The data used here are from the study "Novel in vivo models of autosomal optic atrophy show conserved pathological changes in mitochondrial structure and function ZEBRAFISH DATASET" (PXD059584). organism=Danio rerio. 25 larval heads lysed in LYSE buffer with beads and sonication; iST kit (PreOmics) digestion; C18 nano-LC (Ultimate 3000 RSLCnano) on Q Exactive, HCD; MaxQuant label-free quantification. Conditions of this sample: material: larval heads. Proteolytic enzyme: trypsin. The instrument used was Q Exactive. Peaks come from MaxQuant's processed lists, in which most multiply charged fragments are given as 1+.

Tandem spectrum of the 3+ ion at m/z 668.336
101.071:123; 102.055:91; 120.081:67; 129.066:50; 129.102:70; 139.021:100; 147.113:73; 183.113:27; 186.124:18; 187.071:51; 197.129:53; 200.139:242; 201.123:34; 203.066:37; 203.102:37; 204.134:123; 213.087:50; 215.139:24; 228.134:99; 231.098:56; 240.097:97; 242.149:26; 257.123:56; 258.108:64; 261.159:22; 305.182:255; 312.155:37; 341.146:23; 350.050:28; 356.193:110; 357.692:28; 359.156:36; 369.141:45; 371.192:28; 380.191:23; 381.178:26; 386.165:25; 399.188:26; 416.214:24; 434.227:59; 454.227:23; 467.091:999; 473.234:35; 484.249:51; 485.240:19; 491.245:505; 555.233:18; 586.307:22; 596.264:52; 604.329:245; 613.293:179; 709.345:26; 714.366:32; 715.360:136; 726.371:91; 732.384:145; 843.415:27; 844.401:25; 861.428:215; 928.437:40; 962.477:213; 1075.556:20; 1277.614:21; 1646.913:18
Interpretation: NLQQEISDLTEQLGETGK
Conf.: uncertain, 50%
Not ruled out: NLQQEISDLTEQIGETGK, uncertain, 50%
Peak annotations for the first candidate: y_5 (491.25) | y_3 (305.18) | y_6 (604.33) | a_2 (200.14) | y_8 (861.43) | y_9 (962.48) | b_5 (613.29) | y_7 (732.38) | y_7-NH3 (715.36) | y_2 (204.13) | imm. Q (101.07) | b_3 (356.19) | b_2 (228.13) | internal QE-H2O (240.10) | imm. E (102.06) | b_6 (726.37) | y_1 (147.11) | y_1-H2O (129.10) | internal QE (258.11) | y_4 (434.23) | internal TE (231.10) | internal QQ (257.12) | internal LT-H2O (197.13) | b_5-NH3 (596.26) | internal GE (187.07) | b_4 (484.25) | internal TE-H2O (213.09) | b_8 (928.44) | internal SD (203.07) | internal TE-CO (203.10) | internal TEQ (359.16) | y_5-H2O (473.23) | internal IS (201.12) | internal QEI (371.19) | y_7-H2O++ (357.69) | internal IS-H2O (183.11) | y_8-H2O (843.42) | internal LQ (242.15) | b_6-NH3 (709.35) | y_8-NH3 (844.40) | internal QQE (386.17) | y_4-H2O (416.21) | internal LT (215.14) | internal TEQ-H2O (341.15) | y_12 (1277.61) | y_10 (1075.56) | y_2-H2O (186.12)